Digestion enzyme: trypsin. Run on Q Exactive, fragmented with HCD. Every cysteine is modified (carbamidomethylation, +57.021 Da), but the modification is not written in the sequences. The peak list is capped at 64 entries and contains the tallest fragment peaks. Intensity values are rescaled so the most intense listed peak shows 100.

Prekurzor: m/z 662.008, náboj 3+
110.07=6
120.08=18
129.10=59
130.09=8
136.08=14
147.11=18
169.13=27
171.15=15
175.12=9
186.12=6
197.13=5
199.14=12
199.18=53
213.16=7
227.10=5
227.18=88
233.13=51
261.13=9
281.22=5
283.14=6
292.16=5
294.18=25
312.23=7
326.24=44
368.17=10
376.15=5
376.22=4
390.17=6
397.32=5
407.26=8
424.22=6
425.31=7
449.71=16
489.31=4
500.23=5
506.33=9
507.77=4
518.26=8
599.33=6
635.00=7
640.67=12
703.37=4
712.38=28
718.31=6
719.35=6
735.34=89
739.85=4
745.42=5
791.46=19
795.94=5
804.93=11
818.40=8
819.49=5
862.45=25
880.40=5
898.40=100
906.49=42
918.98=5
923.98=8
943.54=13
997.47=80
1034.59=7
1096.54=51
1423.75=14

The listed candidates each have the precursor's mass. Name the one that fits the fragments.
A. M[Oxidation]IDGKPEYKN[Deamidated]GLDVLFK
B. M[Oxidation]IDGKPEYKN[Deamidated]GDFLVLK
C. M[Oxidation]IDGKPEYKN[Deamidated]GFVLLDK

Answer: A

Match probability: 99%
Ion assignments: 120.08 (imm. F), 129.10 (y1-H2O), 130.09 (y1-NH3), 136.08 (imm. Y), 147.11 (y1), 197.13 (b2-CH4SO), 233.13 (a2), 261.13 (b2), 294.18 (y2), 376.15 (b3), 390.17 (PEY internal), 407.26 (y3), 489.31 (y4-NH3), 506.33 (y4), 518.26 (KPEY internal), 599.33 (y10++), 640.67 (p-CH4SO+++), 703.37 (y12-H2O++), 712.38 (y12++), 739.85 (b13++), 791.46 (y7), 804.93 (y14++), 862.45 (y15++), 906.49 (y8), 918.98 (y16++), 1034.59 (y9), 1423.75 (y12)